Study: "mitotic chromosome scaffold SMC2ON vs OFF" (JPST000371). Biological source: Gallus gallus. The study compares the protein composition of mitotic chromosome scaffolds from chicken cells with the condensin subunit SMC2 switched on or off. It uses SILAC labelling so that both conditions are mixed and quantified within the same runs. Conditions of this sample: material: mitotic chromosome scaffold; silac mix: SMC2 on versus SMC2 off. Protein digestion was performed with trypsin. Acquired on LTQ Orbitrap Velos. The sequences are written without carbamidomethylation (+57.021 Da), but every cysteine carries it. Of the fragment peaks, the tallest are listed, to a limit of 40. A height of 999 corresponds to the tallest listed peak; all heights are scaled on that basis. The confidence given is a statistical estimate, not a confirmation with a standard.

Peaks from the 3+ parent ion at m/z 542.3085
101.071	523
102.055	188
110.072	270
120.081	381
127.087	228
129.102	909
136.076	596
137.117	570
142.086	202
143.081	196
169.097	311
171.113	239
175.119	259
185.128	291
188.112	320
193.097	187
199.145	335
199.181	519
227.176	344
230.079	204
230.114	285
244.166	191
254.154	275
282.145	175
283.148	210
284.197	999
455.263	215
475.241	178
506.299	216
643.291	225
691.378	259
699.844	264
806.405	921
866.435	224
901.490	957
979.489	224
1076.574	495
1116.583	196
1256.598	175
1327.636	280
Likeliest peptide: K[Label:13C(6)15N(2)]AVELPLSK[Label:13C(6)15N(2)]EEAER[Label:13C(6)15N(4)]
Assignment confidence: low, 60%
Other candidates: none found
Annotation: imm. E 102.06; y1 185.13; y5 643.29; y7 866.44; y9 1076.57